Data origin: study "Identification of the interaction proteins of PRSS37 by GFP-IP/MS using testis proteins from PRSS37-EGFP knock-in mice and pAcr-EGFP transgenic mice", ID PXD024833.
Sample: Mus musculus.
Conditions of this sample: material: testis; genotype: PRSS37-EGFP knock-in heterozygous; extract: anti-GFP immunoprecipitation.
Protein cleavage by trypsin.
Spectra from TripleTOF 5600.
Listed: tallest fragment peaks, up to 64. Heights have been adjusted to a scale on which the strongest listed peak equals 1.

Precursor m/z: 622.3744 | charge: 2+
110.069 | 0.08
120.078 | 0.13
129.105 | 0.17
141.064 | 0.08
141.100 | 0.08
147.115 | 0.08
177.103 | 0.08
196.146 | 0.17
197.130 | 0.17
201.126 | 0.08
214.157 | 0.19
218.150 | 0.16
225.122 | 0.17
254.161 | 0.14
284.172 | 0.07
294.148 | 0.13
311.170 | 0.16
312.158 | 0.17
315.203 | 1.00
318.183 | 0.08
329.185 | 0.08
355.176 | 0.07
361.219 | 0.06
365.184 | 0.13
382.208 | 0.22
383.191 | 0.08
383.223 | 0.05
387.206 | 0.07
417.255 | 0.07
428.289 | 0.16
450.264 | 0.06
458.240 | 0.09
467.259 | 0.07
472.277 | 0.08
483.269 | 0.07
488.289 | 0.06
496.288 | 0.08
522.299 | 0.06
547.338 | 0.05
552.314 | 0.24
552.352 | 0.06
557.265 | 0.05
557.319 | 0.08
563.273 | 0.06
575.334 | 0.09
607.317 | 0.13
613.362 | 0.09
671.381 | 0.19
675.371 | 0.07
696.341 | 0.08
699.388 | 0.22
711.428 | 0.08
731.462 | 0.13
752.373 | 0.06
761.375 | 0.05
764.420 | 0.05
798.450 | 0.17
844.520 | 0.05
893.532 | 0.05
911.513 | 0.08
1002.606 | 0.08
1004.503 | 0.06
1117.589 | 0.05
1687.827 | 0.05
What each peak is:
  147.115 y1 +K
  218.150 y2 +A
  315.203 y3 +P
  428.289 y4 +I
  844.520 y8
  1002.606 y10 +SA
  329.185 b3 +QLS
  201.126 y2-NH3
  225.122 b2-NH3
  311.170 b3-H2O
  312.158 b3-NH3
  382.208 b4-H2O
  383.191 b4-NH3
  552.314 b6-H2O
  699.388 b7-H2O
  798.450 b8-H2O
  214.157 a2
  613.362 precursor-H2O^2
  318.183 internal-LGF
  417.255 internal-LGFV
  120.078 immonium F
Interpretation: QLSALGFVIPAK (high)
Theoretical neutral mass: 1242.7336 Da; Share of listed intensity explained: 50%; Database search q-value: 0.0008; Source protein: Cytoplasmic dynein 2 heavy chain 1 (Dync2h1, Q45VK7); Residues: 588-599; Stretches of unproven order: Q1-L2, L5-V8